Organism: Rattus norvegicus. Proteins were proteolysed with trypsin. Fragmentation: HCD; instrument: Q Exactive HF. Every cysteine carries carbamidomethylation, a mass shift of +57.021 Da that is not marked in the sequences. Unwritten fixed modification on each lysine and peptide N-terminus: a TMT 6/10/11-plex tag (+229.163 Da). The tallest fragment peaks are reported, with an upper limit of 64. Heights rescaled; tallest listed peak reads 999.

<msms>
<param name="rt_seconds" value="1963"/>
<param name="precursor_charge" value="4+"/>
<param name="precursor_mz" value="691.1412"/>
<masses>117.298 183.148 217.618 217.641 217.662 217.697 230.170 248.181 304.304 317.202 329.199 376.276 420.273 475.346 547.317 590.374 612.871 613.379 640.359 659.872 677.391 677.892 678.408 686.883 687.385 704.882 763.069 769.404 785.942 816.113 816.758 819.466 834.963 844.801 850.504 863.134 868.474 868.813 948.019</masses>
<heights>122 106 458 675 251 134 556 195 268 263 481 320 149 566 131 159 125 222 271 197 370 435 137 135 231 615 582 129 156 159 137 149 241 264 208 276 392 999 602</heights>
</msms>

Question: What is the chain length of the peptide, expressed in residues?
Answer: 18 residues in total.

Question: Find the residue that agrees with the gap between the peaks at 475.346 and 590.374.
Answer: A difference of 115.028 is observed; it matches aspartate (D), residue mass 115.027.

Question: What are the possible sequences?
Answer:
#1 SPSRPLPEVTDEYKNDVK	firm, 99%

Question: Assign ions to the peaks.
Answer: 230.170 [tag ion], 317.202 [b(1)], 329.199 [b(4)(2+)], 376.276 [y(1)], 475.346 [y(2)], 547.317 [b(8)(2+)], 590.374 [y(3)], 612.871 [y(6)(2+)], 640.359 [b(4)-NH3], 677.391 [y(7)(2+)], 677.892 [y(7)(2+) iso1], 686.883 [parent-NH3(4+)], 687.385 [y(4)-NH3], 704.882 [b(11)(2+)], 763.069 [b(16)(3+)], 769.404 [b(12)(2+)], 834.963 [y(10)(2+)], 850.504 [b(6)-NH3], 948.019 [y(12)(2+)]

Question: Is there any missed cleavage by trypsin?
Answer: Cleavage did not occur after K14; the total is 1.

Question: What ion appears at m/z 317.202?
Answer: m/z: 317.202 | Ion: b(1) | Description: the first residue (S), charge 1+

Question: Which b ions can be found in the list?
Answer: b1, b4, b8, b11, b12 and b16.

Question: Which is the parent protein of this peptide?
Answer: Lupus La protein homolog (Ssb, P38656), residues 92 to 109.